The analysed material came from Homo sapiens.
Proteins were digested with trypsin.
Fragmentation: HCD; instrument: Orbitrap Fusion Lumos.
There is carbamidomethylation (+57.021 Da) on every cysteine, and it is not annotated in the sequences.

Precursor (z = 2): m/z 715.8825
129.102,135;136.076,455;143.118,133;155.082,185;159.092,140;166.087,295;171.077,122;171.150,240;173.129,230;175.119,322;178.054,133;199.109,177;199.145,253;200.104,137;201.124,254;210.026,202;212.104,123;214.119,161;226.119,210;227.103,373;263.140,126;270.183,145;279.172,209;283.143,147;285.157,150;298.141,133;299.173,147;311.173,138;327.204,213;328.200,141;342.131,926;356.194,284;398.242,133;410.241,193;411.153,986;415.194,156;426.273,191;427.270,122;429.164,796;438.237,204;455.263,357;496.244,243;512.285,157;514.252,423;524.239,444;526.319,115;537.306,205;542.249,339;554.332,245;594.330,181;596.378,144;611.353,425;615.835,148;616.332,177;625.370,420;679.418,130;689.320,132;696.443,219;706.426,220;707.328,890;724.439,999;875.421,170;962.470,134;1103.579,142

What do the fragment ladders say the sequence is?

The 2+ precursor at m/z 715.8825 corresponds to a neutral mass of 1429.750 Da.

y-ion ladder, read starting at the C-terminus, from H2O plus a proton (19.018):
y1 166.087: +147.069 = F
y2 279.172: +113.085 = L/I
y 707.328: +428.156 = residues left unassigned
What is left from the last y ion to MH+: 723.43 = residues left unassigned

b series (read from the N-terminus; start 1.007, a proton):
b2 199.145: +198.138 = possibly V + V
b3 270.183: +71.038 = A
b4 398.242: +128.059 = Q
b5 455.263: +57.021 = G
b6 554.332: +99.069 = V
b7 611.353: +57.021 = G
b8 724.439: +113.086 = L/I

That gives (198.138 Da)AQGVGL(428.156 Da)LF; these steps do not settle the rest. Mass does not tell L from I, so L stands for either.

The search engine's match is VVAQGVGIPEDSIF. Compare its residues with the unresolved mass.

The gap of 198.138 is VV, calculated 198.137.
The gap of 428.156 is PEDS, calculated 428.154.
Its calculated mass is 1429.745 Da, and the precursor gives 1429.750.

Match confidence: 99%
Fragment matches: [(166.087, "y1"), (279.172, "y2"), (707.328, "y6"), (199.145, "b2"), (270.183, "b3"), (398.242, "b4"), (455.263, "b5"), (554.332, "b6"), (611.353, "b7"), (724.439, "b8"), (689.320, "y6-18"), (438.237, "b5-17"), (537.306, "b6-17"), (594.330, "b7-17"), (706.426, "b8-18"), (171.150, "a2"), (427.270, "a5"), (696.443, "a8"), (214.119, "internal GVG"), (285.157, "internal QGV"), (299.173, "internal VAQ"), (327.204, "internal GVGI"), (342.131, "internal PED"), (356.194, "internal VAQG"), (429.164, "internal PEDS"), (542.249, "internal PEDSI")]